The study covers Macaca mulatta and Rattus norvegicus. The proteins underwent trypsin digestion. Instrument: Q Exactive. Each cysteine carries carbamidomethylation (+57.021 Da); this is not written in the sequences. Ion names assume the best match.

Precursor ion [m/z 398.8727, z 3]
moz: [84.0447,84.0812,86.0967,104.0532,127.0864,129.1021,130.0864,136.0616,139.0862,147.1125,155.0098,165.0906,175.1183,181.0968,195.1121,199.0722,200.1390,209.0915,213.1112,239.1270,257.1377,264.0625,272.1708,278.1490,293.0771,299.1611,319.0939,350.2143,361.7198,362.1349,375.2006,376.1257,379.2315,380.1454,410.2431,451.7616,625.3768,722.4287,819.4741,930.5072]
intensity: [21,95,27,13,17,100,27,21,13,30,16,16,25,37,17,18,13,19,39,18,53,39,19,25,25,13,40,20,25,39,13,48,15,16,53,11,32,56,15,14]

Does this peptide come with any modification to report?
Yes. Reportable: phosphorylation on T3.

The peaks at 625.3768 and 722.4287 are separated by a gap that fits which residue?
The interval measures 97.0519 and matches proline (P), residue mass 97.0528.

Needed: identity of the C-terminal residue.
It is lysine (K).

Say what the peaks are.
ion	m/z
y1	147.1125
y5	625.3768
y6	722.4287
y6²⁺	361.7198
y7	819.4741
y7²⁺	410.2431
b2	195.1121
b3	376.1257
y1-H2O	129.1021
y1-NH3	130.0864
y8-H3PO4²⁺	451.7616
b3-H3PO4	278.1490
b4-H3PO4	375.2006
imm. Q-NH3	84.0447
imm. K-NH3	84.0812

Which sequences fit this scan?
PPT[Phospho]PPPRPQK
Chance of being right: 99%
Next best: -

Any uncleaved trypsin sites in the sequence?
None.